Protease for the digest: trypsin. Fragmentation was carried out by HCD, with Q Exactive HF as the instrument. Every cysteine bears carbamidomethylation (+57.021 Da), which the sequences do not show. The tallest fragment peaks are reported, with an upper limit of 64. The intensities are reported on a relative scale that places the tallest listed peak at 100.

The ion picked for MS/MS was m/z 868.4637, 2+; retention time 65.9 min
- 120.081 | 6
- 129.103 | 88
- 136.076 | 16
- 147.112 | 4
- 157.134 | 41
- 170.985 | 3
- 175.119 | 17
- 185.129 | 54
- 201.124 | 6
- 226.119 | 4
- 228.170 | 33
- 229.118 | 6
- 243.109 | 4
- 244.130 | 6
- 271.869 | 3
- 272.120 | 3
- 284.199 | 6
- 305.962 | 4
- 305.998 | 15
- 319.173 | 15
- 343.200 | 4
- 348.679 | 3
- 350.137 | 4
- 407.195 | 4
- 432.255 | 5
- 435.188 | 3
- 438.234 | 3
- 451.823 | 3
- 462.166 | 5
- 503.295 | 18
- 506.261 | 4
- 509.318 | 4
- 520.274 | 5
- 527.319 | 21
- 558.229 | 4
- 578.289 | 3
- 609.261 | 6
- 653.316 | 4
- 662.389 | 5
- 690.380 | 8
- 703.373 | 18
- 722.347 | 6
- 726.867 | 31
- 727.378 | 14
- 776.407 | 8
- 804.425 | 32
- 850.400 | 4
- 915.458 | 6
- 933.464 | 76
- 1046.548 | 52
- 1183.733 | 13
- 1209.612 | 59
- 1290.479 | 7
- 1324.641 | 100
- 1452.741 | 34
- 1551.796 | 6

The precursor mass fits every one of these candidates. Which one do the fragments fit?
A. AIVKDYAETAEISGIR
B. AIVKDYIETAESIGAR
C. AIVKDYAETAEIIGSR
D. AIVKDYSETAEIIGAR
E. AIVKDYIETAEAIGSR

AIVKDYIETAEAIGSR, listed as E.

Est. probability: 99%
Peak identities: 1324.641 y_12; 933.464 y_9; 1209.612 y_11; 185.129 b_2; 1046.548 y_10; 157.134 a_2; 1452.741 y_13; 228.170 int. VK; 804.425 y_8; 726.867 y_13++; 527.319 b_5; 703.373 y_7; 503.295 y_5; 175.119 y_1; 136.076 imm(Y); 319.173 y_3; 776.407 y_14++; 690.380 b_6; 1551.796 y_14; 244.130 int. KD; 915.458 y_9-H2O; 284.199 b_3; 662.389 a_6; 520.274 int. KDYI; 432.255 y_4; 407.195 int. KDY; 343.200 int. VKD; 506.261 int. VKDY